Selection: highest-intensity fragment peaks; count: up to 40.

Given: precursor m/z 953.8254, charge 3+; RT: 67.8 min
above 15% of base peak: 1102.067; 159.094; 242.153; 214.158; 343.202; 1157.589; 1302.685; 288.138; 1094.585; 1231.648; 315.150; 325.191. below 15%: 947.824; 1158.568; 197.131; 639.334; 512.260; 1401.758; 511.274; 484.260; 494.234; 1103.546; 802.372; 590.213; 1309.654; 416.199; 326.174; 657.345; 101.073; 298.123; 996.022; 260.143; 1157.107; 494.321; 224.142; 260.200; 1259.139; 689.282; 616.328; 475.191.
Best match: QLTWQPDFDDVLVAHSADDVLSFIK [high, 90%]
Modified residues: none; Molecular formula: C131H195N31O41; Theoretical neutral mass: 2858.4127 Da; Matched intensity: 85%; Bond coverage: 9 of 24; Organism: Leuconostoc gasicomitatum; Order not shown by the fragments: Q1-L2, W4-Q5, P6-D7, F8-L12, S16-F23, I24-K25
Labelled peaks:
mz,ion
101.07,a_1
159.09,immonium W
214.16,a_2
224.14,b_2-H2O
242.15,b_2
260.14,internal TW-CO
260.20,y_2
288.14,internal TW
315.15,internal WQ
325.19,b_3-H2O
326.17,b_3-NH3
343.20,b_3
416.20,internal TWQ
475.19,internal PDFD
511.27,b_4-H2O
512.26,b_4-NH3
590.21,internal PDFDD
616.33,y_11++
639.33,b_5-H2O
657.35,b_5
689.28,internal PDFDDV
947.82,parent-H2O+++
996.02,y_18++
1094.59,y_10
1102.07,y_20++
1157.59,y_21-NH3++
1231.65,y_11
1259.14,y_22++
1302.69,y_12
1309.65,y_23++
1401.76,y_13

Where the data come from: Recorded for this sample: material: bacterial cells; medium: meat simulation medium; time: exponential growth phase. Digest: trypsin. The fragmentation method was HCD, and the measurements were made on Q Exactive HF-X.